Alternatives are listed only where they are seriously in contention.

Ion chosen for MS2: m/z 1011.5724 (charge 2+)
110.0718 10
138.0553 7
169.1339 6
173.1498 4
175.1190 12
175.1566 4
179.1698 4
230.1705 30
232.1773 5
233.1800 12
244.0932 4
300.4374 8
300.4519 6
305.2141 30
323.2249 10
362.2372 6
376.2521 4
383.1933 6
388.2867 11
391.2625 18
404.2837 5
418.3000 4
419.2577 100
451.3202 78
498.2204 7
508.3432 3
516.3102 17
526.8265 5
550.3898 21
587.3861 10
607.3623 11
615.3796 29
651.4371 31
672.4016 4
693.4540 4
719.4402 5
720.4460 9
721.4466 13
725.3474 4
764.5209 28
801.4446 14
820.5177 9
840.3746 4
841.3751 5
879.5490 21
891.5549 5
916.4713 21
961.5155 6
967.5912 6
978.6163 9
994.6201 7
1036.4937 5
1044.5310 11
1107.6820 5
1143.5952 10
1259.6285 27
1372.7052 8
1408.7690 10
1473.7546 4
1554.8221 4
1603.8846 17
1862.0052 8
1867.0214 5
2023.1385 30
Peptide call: [+304.2071]-NPVGEDQVN[+0.9840]LTVK[+304.2071]
Confidence in the match: 0.99
Other possibilities: none found
Elemental formula: C76[13C]14H150N18[15N]4O29
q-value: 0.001
From protein: Myosin-binding protein C, cardiac-type (MYBPC3, Q14896)
Taxon: Homo sapiens
Observed mass: 2021.130 Da
Order taken from the database: none
Explained peaks:
- 451.32: y1
- 550.39: y2
- 651.44: y3
- 764.52: y4
- 879.55: y5
- 978.62: y6
- 1603.88: y12
- 419.26: b1
- 516.31: b2
- 615.38: b3
- 672.40: b4
- 801.44: b5
- 916.47: b6
- 1044.53: b7
- 1143.60: b8
- 391.26: a1
- 587.39: a3
- 244.09: DQ internal
- 383.19: PVGE internal
- 498.22: PVGED internal
- 305.21: whole tag

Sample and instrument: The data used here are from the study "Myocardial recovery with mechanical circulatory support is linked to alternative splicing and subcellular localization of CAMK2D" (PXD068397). Origin (species): Homo sapiens. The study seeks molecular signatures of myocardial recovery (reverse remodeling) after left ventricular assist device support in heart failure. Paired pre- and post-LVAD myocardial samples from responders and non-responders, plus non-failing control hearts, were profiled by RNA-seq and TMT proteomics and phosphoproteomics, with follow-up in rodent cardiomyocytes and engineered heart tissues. Proteolysis: trypsin. Data were collected on Q Exactive HF-X. Where isotope peaks gave a fragment's charge, it was converted to its singly charged m/z.